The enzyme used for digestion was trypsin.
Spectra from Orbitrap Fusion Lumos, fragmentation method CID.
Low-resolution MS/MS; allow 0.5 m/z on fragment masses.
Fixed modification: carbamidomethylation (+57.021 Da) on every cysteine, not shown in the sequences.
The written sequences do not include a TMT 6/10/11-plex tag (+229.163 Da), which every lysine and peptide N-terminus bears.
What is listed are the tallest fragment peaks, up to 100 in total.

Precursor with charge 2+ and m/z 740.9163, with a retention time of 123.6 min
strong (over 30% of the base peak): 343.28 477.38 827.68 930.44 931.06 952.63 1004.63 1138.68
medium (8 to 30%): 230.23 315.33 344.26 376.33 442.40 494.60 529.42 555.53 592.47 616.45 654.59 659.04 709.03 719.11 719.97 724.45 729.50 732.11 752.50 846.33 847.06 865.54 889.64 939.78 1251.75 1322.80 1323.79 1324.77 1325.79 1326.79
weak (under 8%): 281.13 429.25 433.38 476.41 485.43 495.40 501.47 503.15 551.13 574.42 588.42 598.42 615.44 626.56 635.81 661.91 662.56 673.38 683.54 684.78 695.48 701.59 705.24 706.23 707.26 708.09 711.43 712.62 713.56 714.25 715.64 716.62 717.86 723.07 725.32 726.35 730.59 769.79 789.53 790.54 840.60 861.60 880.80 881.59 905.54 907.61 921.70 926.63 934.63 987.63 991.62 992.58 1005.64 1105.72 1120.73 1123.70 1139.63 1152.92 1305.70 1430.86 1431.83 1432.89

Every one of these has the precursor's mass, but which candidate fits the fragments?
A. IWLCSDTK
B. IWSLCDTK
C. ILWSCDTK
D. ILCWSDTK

B, sequence IWSLCDTK. b and y ions with a match: 11 for A, 16 for B, 10 for C and 11 for D.

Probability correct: 99%
Matched peaks:
m/z 315.33: a_1
m/z 343.28: b_1
m/z 376.33: y_1
m/z 433.38: y_5++
m/z 477.38: y_2
m/z 501.47: a_2
m/z 529.42: b_2
m/z 574.42: y_3-H2O
m/z 588.42: a_3
m/z 592.47: y_3
m/z 598.42: b_3-H2O
m/z 616.45: b_3
m/z 711.43: b_4-H2O
m/z 712.62: b_4-H2O M+1
m/z 729.50: b_4
m/z 730.59: b_4 M+1
m/z 732.11: parent-H2O++
m/z 752.50: y_4
m/z 861.60: a_5
m/z 865.54: y_5
m/z 889.64: b_5
m/z 934.63: y_6-H2O
m/z 952.63: y_6
m/z 1004.63: b_6
m/z 1005.64: b_6 M+1
m/z 1105.72: b_7
m/z 1120.73: y_7-H2O
m/z 1138.68: y_7
m/z 1139.63: y_7 M+1